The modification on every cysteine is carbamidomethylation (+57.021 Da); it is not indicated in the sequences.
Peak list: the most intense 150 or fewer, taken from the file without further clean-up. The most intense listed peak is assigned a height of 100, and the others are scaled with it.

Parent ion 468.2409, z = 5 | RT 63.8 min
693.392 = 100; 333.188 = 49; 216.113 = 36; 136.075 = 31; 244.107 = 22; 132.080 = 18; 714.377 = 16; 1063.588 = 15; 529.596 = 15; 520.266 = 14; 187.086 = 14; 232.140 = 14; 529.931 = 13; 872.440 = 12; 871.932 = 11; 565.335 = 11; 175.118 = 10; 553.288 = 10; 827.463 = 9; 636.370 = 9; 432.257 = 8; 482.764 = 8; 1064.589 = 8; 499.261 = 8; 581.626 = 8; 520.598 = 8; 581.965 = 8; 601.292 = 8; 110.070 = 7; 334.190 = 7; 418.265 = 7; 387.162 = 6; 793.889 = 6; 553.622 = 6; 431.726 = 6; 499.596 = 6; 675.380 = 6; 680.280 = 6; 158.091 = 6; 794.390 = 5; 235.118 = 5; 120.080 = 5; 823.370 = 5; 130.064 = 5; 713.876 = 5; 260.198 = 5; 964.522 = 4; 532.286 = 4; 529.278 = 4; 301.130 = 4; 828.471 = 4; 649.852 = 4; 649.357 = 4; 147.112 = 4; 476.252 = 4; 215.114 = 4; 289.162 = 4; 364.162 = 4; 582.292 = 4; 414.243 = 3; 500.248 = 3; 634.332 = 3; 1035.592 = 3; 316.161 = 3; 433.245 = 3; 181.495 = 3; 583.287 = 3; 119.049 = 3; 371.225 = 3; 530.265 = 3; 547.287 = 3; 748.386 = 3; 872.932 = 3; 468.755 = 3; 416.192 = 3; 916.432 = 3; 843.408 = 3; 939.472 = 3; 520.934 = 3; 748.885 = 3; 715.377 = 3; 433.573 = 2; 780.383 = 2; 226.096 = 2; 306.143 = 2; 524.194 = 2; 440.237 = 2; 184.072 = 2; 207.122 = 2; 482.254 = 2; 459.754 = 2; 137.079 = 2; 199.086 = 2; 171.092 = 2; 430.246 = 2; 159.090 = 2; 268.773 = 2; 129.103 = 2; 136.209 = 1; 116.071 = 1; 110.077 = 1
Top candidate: RDDLTIIHVPHECVGYVTGR
ID confidence: confident
PTMs: only the fixed ones | Calculated monoisotopic mass: 2336.1695 Da | Error: -0.6 ppm | Matched intensity: 47% | Protein's organism: Toxoplasma gondii | Measured neutral mass: 2336.168 Da
Assignments: y3 = 333.188 | Y immonium = 136.075 | b6 = 714.377 | b9 = 1063.588 | b13^3 = 529.596 | y2 = 232.140 | b13^3 iso1 = 529.931 | b15^2 iso1 = 872.440 | b15^2 = 871.932 | y1 = 175.118 | b7 = 827.463 | y4 = 432.257 | b8^2 = 482.764 | b9 iso1 = 1064.589 | b15^3 = 581.626 | b15^3 iso1 = 581.965 | b5 = 601.292 | H immonium = 110.070 | internal-HVP = 334.190 | b3 = 387.162 | b13^2 = 793.889 | internal-PHECVG = 680.280 | y1-NH3 = 158.091 | b13^2 iso1 = 794.390 | internal-PH = 235.118 | b12^2 = 713.876 | b8 = 964.522 | b7 iso1 = 828.471 | b11^2 = 649.357 | b12^3 = 476.252 | y2-NH3 = 215.114 | internal-PHE = 364.162 | y4-H2O = 414.243 | b4 = 500.248 | y6-H2O = 634.332 | a9 = 1035.592 | y3-NH3 = 316.161 | b5-H2O = 583.287 | b13^3 iso2 = 530.265 | b6 iso1 = 715.377 | internal-PHEC = 524.194 | internal-PH-CO = 207.122 | Y immonium iso1 = 137.079

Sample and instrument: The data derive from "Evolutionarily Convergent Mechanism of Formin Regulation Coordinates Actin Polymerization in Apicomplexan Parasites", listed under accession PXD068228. The specimen is from Toxoplasma gondii ME49. Experimental condition: strain: ME49; extract: in-gel tryptic digest. Digestion enzyme: trypsin. The experiment used Orbitrap Eclipse as its mass spectrometer.